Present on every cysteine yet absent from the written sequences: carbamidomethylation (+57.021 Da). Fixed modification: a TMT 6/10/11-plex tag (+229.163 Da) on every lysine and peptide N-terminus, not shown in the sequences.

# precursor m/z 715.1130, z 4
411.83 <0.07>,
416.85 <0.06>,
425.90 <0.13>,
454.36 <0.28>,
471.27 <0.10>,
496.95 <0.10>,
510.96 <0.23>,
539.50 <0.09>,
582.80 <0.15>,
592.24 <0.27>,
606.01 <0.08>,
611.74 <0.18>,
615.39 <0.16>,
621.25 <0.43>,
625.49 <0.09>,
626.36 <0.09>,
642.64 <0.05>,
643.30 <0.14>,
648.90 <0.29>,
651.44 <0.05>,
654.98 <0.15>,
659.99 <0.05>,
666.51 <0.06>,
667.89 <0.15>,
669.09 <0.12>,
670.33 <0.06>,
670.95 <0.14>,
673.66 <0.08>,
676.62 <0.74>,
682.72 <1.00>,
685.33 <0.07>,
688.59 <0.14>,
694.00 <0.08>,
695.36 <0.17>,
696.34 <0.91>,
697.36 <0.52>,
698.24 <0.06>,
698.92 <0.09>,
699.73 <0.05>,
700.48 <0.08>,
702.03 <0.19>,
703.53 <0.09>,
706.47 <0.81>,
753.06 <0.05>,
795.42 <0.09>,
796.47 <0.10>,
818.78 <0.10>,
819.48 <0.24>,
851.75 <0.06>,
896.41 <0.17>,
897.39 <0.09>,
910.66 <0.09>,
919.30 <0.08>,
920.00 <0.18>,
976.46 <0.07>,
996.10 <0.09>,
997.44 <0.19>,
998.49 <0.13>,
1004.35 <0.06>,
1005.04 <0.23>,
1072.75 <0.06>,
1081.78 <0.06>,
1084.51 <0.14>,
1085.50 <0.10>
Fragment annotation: 471.27 [y4], 696.34 [y6 +PQ], 795.42 [y7 +V], 896.41 [y8 +T], 997.44 [y9 +T], 1084.51 [y10 +S], 919.30 [y17(2+)], 1004.35 [y19(2+) +GI], 425.90 [b6(2+)], 454.36 [b7(2+) +G], 510.96 [b8(2+) +I], 539.50 [b9(2+) +G], 625.49 [b11(2+) +TA], 818.78 [b14(2+) +SWN], 621.25 [b16(3+) +HS], 1081.78 [b19(2+) +TTV], 695.36 [b5-H2O], 685.33 [a5], 697.36 [y6 iso1], 897.39 [y8 iso1], 998.49 [y9 iso1], 1085.50 [y10 iso1]
Candidates, best first:
1. GPNQSHGIGTASWNHSTTVPQPQAR 99%
Precursor error: +0.4 ppm
Bonds covered: 12 of 24
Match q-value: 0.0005
Neutral mass: 2856.423 Da
Residues the ladder does not order: G1-H6, T10-A11, S12-N14, P20-Q21, P22-R25

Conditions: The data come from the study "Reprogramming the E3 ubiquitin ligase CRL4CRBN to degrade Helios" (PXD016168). The sample was prepared from Homo sapiens. Recorded for this sample: run type: fraction series; strain: Jurkat; material: cells; health: T-cell acute lymphoblastic leukemia cell line; time: 4 hours; tmt channels: vehicle (DMSO) x3, ALV1 1 µM, ALV2 1 µM; fraction: 5. Cleaved with trypsin. Spectra were acquired by CID fragmentation; the instrument was Orbitrap Fusion Lumos. Fragment m/z values are accurate only to about 0.5.